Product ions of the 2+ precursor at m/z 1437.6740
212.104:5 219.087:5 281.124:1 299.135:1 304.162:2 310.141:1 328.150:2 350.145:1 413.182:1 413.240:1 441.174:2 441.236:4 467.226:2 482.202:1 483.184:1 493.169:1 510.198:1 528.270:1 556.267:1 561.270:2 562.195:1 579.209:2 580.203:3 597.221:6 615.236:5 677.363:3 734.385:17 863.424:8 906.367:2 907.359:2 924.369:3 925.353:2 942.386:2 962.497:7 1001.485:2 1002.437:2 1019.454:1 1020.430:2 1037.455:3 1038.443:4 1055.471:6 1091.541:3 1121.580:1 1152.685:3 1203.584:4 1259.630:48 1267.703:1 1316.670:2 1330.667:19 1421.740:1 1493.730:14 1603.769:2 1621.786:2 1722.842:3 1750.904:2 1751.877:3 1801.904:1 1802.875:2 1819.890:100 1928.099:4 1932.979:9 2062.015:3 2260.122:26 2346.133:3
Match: DGGPNSSPTELPTQYAPAEVEGPLYER (secure, 99%)
Mods: none | Calculated monoisotopic mass: 2873.3355 Da | Precursor mass error: -0.7 ppm | Matched intensity: 84% | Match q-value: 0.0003 | Source protein: Valine--tRNA ligase (valS, A0ABY3Z8G7) | Residues: 11-37 | Organism: Streptomyces rimosus | Stretches of unproven order: D1-N5, P8-T9, P17-A18, P23-L24, E26-R27
Explained peaks: y2 (304.162), y3 (467.226), y5 (677.363), y6 (734.385), y7 (863.424), y8 (962.497), y9 (1091.541), y11 (1259.630), y12 (1330.667), y13 (1493.730), y14 (1621.786), y15 (1722.842), y16 (1819.890), y17 (1932.979), y18 (2062.015), y20 (2260.122), b5 (441.174), b7 (615.236), b10 (942.386), b11 (1055.471), y14-18 (1603.769), y16-17 (1802.875), b6-18 (510.198), b10-18 (924.369), b10-17 (925.353), b11-18 (1037.455), b11-17 (1038.443), a5 (413.182), PN internal (212.104), PNS-18 internal (281.124), PNS internal (299.135), PTE-18 internal (310.141), PTE internal (328.150), PTEL internal (441.236), PTQYA internal (561.270)

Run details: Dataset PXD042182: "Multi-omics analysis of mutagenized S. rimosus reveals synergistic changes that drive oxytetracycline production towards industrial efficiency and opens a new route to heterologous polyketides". Sample organism: Streptomyces rimosus subsp. rimosus. Multi-omics comparison of wild-type Streptomyces rimosus with a classical-mutagenesis oxytetracycline hyperproducer, and a derivative in which the oxytetracycline cluster was deleted, grown in mannitol minimal medium. Label-free proteomes were taken during the oxytetracycline production phase (24 h) in biological triplicates. The runs here are MaxQuant peak-list partitions that each contain spectra from all samples. Sample conditions: material: cells. The digest was prepared with trypsin. Mass spectrometer: Q Exactive HF. Where isotope peaks gave a fragment's charge, it was converted to its singly charged m/z.